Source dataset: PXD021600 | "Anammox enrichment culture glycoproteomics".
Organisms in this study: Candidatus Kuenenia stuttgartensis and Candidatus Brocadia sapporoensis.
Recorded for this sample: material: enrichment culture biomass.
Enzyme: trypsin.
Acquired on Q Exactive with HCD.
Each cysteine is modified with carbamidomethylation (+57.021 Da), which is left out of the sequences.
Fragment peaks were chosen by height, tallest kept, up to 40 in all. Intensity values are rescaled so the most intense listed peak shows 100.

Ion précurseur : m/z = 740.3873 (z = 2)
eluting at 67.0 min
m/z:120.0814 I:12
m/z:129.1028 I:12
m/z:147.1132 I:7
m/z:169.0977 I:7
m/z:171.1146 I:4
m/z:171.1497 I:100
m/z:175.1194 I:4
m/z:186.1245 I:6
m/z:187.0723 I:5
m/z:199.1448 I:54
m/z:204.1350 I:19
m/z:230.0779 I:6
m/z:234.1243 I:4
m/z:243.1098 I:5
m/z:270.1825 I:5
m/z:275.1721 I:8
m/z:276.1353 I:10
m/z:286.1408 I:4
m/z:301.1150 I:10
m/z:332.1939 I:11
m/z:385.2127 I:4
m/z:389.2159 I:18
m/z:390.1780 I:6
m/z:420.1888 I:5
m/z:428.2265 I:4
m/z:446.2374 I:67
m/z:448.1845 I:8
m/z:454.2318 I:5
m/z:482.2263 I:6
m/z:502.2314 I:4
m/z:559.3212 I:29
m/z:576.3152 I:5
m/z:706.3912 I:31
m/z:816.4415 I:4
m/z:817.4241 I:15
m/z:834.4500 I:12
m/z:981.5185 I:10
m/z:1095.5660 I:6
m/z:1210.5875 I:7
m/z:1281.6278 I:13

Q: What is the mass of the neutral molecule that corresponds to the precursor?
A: Computed: 1478.760 Da. Method: (m/z − 1.00728) × 2.

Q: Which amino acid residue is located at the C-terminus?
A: The residue is lysine (K).

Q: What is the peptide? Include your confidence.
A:
1. VVADNFQFIGGGAGK (firm)

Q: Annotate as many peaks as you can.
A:
  171.1497 a2
  446.2374 y6
  199.1448 b2
  706.3912 y8
  559.3212 y7
  204.1350 y2
  389.2159 y5
  817.4241 y9-NH3
  1281.6278 y13
  834.4500 y9
  129.1028 y1-H2O
  120.0814 immonium F
  332.1939 y4
  301.1150 int(ADN)
  981.5185 y10
  276.1353 int(FQ)
  275.1721 y3
  448.1845 int(ADNF)
  147.1132 y1
  1210.5875 y12
  482.2263 b5-NH3
  186.1245 y2-H2O
  390.1780 int(NFQ)
  230.0779 int(DN)
  1095.5660 y11
  187.0723 int(AD)
  270.1825 b3
  243.1098 int(GGGA)
  171.1146 int(VA)
  286.1408 int(VAD)
  385.2127 b4